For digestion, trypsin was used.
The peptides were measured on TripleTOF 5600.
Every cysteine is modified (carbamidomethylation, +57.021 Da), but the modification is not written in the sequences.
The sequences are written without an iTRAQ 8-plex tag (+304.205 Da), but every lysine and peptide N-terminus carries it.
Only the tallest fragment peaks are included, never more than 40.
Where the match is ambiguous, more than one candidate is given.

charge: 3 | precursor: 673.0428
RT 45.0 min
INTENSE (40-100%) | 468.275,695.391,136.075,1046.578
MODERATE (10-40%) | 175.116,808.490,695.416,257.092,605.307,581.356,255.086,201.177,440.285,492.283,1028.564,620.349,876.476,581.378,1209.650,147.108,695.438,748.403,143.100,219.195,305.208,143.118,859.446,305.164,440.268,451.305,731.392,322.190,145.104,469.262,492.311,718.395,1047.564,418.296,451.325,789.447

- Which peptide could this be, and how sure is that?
  YINLYGLQQQGIFR (prob. 99%)

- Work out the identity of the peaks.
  {"y1 +R": 175.116, "y2 +F": 322.190, "y4 +GI": 492.283, "y5 +Q": 620.349, "y6 +Q": 748.403, "y7 +Q": 876.476, "y9 +GL": 1046.578, "y10 +Y": 1209.650, "b1 +Y": 468.275, "b2 +I": 581.356, "b3 +N": 695.391, "b4 +L": 808.490, "b6 +YG": 1028.564, "y2-NH3": 305.164, "y6-NH3": 731.392, "y7-NH3": 859.446, "a1": 440.285, "Imm-Y": 136.075}

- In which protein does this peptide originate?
  SLIT-ROBO Rho GTPase activating protein 3 (SRGAP3, A0ABI7VYZ8), residues 534 to 547.

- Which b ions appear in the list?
  b1, b2, b3, b4 and b6.

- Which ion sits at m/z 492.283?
  m/z 492.283 corresponds to y4, i.e. the last 4 residues (GIFR), charge 1+.